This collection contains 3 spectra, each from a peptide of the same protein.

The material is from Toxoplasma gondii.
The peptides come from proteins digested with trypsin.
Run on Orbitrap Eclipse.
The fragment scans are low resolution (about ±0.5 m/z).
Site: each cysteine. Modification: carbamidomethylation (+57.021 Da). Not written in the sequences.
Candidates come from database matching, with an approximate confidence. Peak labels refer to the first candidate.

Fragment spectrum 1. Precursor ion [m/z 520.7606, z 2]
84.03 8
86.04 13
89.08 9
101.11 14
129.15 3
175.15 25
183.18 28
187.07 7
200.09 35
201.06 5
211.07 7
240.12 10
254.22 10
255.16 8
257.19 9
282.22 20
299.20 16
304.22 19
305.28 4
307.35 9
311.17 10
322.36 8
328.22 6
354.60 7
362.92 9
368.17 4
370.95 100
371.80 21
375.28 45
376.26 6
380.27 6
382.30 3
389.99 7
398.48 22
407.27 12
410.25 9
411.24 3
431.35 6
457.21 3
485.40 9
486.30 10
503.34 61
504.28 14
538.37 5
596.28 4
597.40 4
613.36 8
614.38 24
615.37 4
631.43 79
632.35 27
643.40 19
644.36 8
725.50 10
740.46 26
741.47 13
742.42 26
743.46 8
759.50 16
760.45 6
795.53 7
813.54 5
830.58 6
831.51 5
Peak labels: 175.15 (y1 +R), 304.22 (y2 +E), 375.28 (y3 +A), 503.34 (y4 +Q), 631.43 (y5 +Q), 759.50 (y6 +Q), 380.27 (y6++), 830.58 (y7 +A), 211.07 (b2 +(-17.03)-QV), 282.22 (b3 +A), 410.25 (b4 +Q), 538.37 (b5 +Q), 486.30 (y4-NH3), 613.36 (y5-H2O), 614.38 (y5-NH3), 742.42 (y6-NH3), 813.54 (y7-NH3), 84.03 (a1), 183.18 (a2), 254.22 (a3), 382.30 (a4), 376.26 (y3 iso1), 411.24 (b4 iso1), 504.28 (y4 iso1), 615.37 (y5-NH3 iso1), 632.35 (y5 iso1), 743.46 (y6-NH3 iso1), 760.45 (y6 iso1)
Suggested sequence: (-17.03)-QVAQQQAER
Confidence: 99%

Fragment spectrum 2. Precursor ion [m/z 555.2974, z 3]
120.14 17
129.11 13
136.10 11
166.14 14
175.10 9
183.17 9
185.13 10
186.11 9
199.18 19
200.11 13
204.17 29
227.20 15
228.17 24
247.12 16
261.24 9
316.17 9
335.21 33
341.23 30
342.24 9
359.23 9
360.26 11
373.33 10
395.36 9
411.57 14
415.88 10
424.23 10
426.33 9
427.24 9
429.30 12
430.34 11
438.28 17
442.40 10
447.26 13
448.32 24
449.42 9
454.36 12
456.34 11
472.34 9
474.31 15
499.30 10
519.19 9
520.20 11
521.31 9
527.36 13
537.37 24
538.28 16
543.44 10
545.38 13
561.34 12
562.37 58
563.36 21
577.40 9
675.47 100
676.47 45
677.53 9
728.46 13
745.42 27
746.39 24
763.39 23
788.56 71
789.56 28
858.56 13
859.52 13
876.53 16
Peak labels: 204.17 (y2 +GK), 335.21 (y3 +M), 448.32 (y4 +L), 562.37 (y5 +N), 675.47 (y6 +L), 788.56 (y7 +L), 247.12 (b2 +VM(+15.99)), 360.26 (b3 +L), 474.31 (b4 +N), 561.34 (b5 +S), 763.39 (b7 +DS), 876.53 (b8 +L), 545.38 (y5-NH3), 456.34 (b4-H2O), 745.42 (b7-H2O), 449.42 (y4 iso1), 563.36 (y5 iso1), 676.47 (y6 iso1), 789.56 (y7 iso1)
Suggested sequence: VM(+15.99)LNSDSLLLNLMGK
Confidence: 99%

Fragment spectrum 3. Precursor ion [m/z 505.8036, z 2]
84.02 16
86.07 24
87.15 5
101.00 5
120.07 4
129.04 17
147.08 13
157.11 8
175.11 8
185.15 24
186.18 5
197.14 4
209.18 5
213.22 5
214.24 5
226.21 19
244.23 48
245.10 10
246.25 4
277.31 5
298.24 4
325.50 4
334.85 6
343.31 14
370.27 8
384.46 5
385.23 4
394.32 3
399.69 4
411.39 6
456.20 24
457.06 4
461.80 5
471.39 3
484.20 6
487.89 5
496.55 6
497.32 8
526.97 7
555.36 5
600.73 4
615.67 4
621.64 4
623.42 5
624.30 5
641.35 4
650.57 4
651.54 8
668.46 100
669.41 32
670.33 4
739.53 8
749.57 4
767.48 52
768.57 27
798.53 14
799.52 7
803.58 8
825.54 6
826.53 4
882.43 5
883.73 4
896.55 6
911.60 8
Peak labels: 147.08 (y1 +K), 244.23 (y2 +P), 343.31 (y3 +V), 555.36 (y5 +PD), 798.53 (y7 +SR), 911.60 (y8 +L), 213.22 (b2 +VL), 668.46 (b6), 767.48 (b7 +V), 129.04 (y1-H2O), 226.21 (y2-H2O), 651.54 (b6-NH3), 749.57 (b7-H2O), 185.15 (a2), 739.53 (a7), 456.20 (b4 or y8++), 86.07 (Imm-L/I), 669.41 (b6 iso1), 768.57 (b7 iso1), 799.52 (y7 iso1)
Suggested sequence: VLSRPDVPK
Confidence: 99%

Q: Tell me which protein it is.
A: Prohibitin (TGME49_233100, A0A125YWW4).

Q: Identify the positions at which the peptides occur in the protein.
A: VLSRPDVPK (100-108), QVAQQQAER (193-201), VMLNSDSLLLNLMGK (263-277).

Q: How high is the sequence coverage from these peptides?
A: They account for 33 of the protein's 290 residues (11%).